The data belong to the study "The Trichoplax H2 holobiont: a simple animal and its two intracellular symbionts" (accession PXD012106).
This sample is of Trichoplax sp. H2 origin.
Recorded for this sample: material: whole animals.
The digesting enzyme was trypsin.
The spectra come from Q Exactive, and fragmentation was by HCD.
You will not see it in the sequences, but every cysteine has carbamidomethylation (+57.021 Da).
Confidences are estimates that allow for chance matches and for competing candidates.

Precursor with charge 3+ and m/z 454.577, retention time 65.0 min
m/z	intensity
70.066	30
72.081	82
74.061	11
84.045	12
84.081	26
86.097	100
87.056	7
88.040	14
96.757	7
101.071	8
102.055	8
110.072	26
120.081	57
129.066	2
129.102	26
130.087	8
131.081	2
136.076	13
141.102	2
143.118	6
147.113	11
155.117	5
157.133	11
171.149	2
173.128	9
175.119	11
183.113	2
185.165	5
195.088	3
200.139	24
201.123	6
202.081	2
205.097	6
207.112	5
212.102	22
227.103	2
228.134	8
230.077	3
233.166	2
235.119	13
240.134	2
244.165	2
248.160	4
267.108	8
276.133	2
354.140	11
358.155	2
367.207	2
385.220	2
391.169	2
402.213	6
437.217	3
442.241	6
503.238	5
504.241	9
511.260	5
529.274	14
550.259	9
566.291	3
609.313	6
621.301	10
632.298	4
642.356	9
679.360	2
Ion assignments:
imm. P 70.066
imm. V 72.081
y1^2+ 74.061
imm. E-H2O 84.045
imm. K-NH3 84.081
imm. L/I 86.097
imm. E 102.055
imm. H 110.072
y1-H2O 129.102
y1-NH3 130.087
y1 147.113
int. LS-CO 173.128
int. LS-H2O 183.113
int. GH 195.088
int. LS 201.123
y2 248.160
b2 267.108
b3 354.140
y3-H2O 367.207
y3 385.220
y4 442.241
y5-H2O 511.260
y5 529.274
b5 550.259
b6 621.301
y6 642.356
Putative peptide: HESPVAVLSGHTK, probability 99%
Share of listed intensity explained: 60%; Protein: CTLH domain-containing protein (TRIADDRAFT_62033, B3SCM9); Order not fixed by the main ion series: H1-E2, P4-V5